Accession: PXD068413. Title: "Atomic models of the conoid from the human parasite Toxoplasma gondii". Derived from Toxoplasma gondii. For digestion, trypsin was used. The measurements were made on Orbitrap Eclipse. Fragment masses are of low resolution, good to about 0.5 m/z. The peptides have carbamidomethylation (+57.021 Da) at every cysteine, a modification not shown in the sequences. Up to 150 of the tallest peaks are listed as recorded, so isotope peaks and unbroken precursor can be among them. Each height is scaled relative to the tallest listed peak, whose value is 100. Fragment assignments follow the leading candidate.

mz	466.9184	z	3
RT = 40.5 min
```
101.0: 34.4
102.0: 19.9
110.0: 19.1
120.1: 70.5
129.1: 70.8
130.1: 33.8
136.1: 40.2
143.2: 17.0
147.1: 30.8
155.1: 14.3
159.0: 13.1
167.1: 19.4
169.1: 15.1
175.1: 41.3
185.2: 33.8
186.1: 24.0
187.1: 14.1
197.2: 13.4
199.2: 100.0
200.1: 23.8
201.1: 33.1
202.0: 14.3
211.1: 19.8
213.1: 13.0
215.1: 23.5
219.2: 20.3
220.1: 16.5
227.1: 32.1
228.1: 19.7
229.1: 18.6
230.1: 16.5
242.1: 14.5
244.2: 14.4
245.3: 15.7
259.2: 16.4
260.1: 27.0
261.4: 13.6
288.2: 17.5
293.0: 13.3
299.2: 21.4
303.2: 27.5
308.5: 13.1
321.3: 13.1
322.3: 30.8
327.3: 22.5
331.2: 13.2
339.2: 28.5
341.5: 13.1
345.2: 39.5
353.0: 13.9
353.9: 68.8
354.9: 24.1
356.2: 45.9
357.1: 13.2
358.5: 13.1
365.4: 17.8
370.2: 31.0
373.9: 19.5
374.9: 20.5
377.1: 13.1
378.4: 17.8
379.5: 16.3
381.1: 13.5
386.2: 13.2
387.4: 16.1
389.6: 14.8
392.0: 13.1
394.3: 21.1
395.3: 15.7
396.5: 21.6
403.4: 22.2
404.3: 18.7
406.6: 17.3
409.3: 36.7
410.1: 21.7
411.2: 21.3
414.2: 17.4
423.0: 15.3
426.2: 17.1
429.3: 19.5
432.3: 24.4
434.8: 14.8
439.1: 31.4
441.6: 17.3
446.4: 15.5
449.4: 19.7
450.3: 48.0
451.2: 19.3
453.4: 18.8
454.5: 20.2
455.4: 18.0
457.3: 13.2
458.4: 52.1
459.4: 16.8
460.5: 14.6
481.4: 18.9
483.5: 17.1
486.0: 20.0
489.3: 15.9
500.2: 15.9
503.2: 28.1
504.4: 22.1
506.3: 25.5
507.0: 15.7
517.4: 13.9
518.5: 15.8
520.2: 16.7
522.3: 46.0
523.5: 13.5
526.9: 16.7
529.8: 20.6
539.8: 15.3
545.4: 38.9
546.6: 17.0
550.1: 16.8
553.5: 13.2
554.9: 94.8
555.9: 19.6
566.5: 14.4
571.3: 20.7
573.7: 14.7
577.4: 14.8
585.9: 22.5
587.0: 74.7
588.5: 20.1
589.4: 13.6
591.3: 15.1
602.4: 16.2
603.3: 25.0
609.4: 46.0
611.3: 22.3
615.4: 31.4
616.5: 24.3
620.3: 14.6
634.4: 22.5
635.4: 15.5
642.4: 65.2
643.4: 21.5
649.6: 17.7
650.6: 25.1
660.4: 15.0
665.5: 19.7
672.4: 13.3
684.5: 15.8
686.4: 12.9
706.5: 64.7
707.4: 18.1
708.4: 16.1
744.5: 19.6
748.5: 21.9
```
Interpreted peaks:
175.1: y1
322.3: y2
409.3: y3
522.3: y4
609.4: y5
706.5: y6
353.9: y6++
446.4: y8++
587.0: y11++
199.2: a2
523.5: y4 M+1
707.4: y6 M+1
Possible sequences:
#1 LIPPSGQPSLSM(+15.99)R | firm
Mass error: -0.2 ppm
Backbone bonds with an ion: 8 of 12
Organism: Toxoplasma gondii